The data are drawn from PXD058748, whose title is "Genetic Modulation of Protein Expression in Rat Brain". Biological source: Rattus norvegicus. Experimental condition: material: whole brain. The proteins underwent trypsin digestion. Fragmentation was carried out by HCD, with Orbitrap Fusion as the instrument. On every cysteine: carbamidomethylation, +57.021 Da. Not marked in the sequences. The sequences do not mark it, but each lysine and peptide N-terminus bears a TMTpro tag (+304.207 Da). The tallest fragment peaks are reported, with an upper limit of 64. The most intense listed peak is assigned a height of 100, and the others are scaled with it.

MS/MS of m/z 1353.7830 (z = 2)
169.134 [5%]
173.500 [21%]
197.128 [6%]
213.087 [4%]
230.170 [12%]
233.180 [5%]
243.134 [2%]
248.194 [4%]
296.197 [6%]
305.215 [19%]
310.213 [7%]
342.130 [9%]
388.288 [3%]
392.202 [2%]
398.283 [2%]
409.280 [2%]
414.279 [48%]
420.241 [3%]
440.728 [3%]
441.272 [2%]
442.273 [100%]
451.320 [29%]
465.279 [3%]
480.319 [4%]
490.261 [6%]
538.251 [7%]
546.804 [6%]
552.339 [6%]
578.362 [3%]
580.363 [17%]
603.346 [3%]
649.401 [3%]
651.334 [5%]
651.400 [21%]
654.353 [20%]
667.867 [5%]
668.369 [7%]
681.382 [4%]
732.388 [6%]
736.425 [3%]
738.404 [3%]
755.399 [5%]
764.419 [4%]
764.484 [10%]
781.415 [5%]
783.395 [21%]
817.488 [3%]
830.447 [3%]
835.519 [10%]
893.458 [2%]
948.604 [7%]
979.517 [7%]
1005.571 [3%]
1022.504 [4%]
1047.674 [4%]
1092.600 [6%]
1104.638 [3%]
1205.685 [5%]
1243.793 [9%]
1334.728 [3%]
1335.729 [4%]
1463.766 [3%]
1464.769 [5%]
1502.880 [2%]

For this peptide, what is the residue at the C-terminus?
That is lysine (K).

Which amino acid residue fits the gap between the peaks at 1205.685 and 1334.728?
The residue matching the gap of 129.043 is glutamate (E), residue mass 129.043.

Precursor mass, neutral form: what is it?
2705.551 Da [(m/z − 1.00728) × 2].

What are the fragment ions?
PV-CO internal (169.134), PV internal (197.128), PD internal (213.087), LE internal (243.134), PVV internal (296.197), tag ion (305.215), PVL internal (310.213), PDE internal (342.130), PVVL internal (409.280), a1 (414.279), b1 (442.273), y1 (451.320), PVVLA internal (480.319), PDEPV internal (538.251), PVLLE internal (552.339), y2 (580.363), PDEPVL internal (651.334), y3 (651.400), b3 (654.353), b9^2 (667.867), b9^2 13C (668.369), PVLLEE internal (681.382), b10^2 (732.388), a4 (755.399), y4 (764.484), b4 (783.395), b12^2 (830.447), y5 (835.519), y6 (948.604), b6 (979.517), y7 (1047.674), b7 (1092.600), b8 (1205.685), y9 (1243.793), b9 (1334.728), b9 13C (1335.729), b10 (1463.766)

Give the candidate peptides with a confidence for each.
{"HPDEPVLLEEPVVLALAEK": 0.99}

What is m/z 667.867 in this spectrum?
m/z 667.867 is labelled b9^2, which refers to the first 9 residues (HPDEPVLLE), charge 2+.